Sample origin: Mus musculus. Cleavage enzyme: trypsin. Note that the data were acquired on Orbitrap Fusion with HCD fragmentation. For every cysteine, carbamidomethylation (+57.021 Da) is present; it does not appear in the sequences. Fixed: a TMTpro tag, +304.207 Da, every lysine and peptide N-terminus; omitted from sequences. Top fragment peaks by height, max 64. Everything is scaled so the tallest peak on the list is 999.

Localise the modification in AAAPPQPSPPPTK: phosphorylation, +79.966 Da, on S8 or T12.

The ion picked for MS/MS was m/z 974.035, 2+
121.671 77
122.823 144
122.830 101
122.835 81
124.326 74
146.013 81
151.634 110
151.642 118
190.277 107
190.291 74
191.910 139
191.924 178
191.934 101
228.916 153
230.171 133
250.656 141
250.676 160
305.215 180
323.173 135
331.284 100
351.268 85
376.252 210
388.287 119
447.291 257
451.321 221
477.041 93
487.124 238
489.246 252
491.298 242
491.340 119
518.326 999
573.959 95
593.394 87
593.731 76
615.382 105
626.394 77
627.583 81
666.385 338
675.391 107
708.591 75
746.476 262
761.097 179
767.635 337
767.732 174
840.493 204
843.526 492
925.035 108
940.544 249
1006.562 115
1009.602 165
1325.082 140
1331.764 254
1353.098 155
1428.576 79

Checked against y4+ at 746.476 and y5+ at 843.526: S8 fits, no fit for T12. The site turns out to be S8: AAAPPQPS(+79.97)PPPTK.

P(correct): 99%
Ions assigned: 451.321 is y1+, 746.476 is y4+, 843.526 is y5+, 376.252 is b1+, 447.291 is b2+, 518.326 is b3+, 615.382 is b4+, 840.493 is b6+, 1009.602 is y7-H3PO4+, 1331.764 is y10-H3PO4+, 666.385 is y10-H3PO4++, 1006.562 is b8-H3PO4+, 323.173 is int(PPQ), 305.215 is whole tag